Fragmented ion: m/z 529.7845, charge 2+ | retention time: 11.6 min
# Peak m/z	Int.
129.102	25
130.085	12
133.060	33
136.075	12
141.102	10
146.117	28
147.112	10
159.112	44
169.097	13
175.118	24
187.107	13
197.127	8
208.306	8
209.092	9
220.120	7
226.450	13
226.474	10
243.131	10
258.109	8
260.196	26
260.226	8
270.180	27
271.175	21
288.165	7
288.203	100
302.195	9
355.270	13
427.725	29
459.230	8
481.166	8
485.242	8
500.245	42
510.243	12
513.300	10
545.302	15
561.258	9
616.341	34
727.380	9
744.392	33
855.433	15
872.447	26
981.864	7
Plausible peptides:
1. SVQQAEQIR (99%)
Mods: none | Molecular formula: C43H75N15O16 | Error: +2.7 ppm | Backbone bonds with an ion: 6 of 8 | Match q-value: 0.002 | Measured neutral mass: 1057.554 Da | Order not shown by the fragments: S1-V2, E6-Q7
Fragment matches: y1 175.118 | y2 288.203 | y4 545.302 | y5 616.341 | y6 744.392 | y7 872.447 | b2 187.107 | y2-NH3 271.175 | y6-NH3 727.380 | y7-NH3 855.433 | y7-H2O++ 427.725 | b2-H2O 169.097 | a2 159.112 | internal-EQ 258.109

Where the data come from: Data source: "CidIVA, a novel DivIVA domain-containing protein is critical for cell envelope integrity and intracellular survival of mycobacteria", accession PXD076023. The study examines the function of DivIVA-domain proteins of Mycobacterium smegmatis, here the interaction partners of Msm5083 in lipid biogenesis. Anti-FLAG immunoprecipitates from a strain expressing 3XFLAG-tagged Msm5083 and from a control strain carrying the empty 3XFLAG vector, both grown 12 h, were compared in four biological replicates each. FLAG immunoprecipitation from cell lysates; reduction with TCEP, alkylation with iodoacetamide, trypsin digestion 16 h at 37 °C, C18 cleanup; LC-MS/MS on Orbitrap, Proteome Discoverer results. Sample conditions: organism: Mycobacterium smegmatis; material: cell lysate immunoprecipitate; treatment: anti-FLAG pull-down; time: 12 h growth. Protease for the digest: trypsin. The fragmentation method was HCD, and the measurements were made on orbitrap.